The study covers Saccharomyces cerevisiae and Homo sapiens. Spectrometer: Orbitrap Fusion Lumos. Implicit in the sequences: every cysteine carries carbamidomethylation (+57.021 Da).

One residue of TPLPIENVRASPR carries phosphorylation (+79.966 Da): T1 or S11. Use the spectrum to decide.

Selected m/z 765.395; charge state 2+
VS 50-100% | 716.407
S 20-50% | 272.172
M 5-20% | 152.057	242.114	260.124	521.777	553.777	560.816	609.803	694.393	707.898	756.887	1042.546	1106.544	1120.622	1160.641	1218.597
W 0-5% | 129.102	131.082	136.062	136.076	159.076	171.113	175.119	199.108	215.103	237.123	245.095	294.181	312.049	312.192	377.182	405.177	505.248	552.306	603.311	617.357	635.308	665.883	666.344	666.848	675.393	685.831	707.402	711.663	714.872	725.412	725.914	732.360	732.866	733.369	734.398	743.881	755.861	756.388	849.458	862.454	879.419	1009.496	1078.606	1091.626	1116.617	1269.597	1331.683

The modification is on S11: TPLPIENVRAS(ph)PR. The signal assigned to b3 at 312.192, y10 2+ at 609.803 and y10 at 1218.597 is compatible with S11 and not with T1.

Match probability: 0.99
Assignments: 716.41 = p-H3PO4 2+, 272.17 = y2, 1160.64 = b11-H3PO4, 609.80 = y10 2+, 1218.60 = y10, 560.82 = y10-H3PO4 2+, 1120.62 = y10-H3PO4, 756.89 = p-NH3 2+, 617.36 = y11-H3PO4 2+, 312.19 = b3, 199.11 = b2, 756.39 = p-H2O 2+, 665.88 = y12-H3PO4 2+, 171.11 = a2, 175.12 = y1, 666.85 = y11 2+ M+1, 1331.68 = y11, 666.34 = y11 2+, 879.42 = y7, 294.18 = b3-H2O, 714.87 = y12 2+, 1091.63 = b10